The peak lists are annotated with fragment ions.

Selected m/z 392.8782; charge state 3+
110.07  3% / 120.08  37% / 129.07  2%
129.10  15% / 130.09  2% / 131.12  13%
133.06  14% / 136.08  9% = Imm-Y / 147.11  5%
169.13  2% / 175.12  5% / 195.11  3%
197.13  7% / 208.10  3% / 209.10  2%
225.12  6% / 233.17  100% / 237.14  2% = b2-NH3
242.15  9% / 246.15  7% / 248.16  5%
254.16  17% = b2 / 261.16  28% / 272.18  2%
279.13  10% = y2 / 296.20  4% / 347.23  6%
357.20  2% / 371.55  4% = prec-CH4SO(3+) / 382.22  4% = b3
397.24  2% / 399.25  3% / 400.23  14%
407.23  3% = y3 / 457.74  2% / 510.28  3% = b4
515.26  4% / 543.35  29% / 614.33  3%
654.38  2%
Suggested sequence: RPQQM(ox)IKPY (75%)
Measured neutral mass: 1175.613 Da

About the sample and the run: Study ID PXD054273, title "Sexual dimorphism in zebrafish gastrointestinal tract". In terms of species, the sample is from Danio rerio. Conditions of this sample: material: gastrointestinal tract. The digestion used trypsin. Acquired on Q Exactive HF with HCD.